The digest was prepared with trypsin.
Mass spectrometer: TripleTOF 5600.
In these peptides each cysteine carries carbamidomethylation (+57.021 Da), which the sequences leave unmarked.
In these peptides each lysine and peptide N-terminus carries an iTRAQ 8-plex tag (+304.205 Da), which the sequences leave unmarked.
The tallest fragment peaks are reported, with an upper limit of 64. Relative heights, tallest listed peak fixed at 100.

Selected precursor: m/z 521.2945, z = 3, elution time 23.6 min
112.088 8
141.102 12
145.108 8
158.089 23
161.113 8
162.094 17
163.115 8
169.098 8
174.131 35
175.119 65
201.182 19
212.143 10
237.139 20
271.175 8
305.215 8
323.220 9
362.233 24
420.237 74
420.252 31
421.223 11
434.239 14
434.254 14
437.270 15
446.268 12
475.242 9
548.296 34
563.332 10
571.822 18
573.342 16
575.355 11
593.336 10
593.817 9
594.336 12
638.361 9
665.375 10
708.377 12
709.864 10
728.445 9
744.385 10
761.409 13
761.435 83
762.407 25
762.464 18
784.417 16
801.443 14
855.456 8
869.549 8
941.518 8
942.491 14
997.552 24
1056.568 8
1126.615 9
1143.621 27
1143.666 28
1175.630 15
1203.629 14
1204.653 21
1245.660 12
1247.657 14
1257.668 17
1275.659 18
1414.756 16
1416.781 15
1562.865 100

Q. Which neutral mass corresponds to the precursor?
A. 1560.862 Da. Working: subtract the proton mass 1.00728 from the m/z, then multiply by 3.

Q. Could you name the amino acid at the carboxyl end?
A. Arginine (R)

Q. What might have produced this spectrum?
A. DQPRPAFSAIR [very high]

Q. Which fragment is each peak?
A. y_1-17 158.089 | y_1 175.119 | y_2-17 271.175 | b_1 420.237 | y_4 446.268 | b_2 548.296 | y_10^2 571.822 | y_5 593.336 | b_8-17^2 593.817 | y_7-17 744.385 | y_7 761.435 | b_4-17 784.417 | b_4 801.443 | y_9-17 997.552 | b_8 1203.629 | b_9-17 1257.668

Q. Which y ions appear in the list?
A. y1, y4, y5, y7 and y10.

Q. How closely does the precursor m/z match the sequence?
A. Error in ppm: -4.0 (calculated m/z 521.2966).

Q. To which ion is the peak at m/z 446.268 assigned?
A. m/z 446.268 is identified as y_4, representing the last 4 residues (SAIR), charge 1+.

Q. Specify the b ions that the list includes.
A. b1, b2, b4 and b8.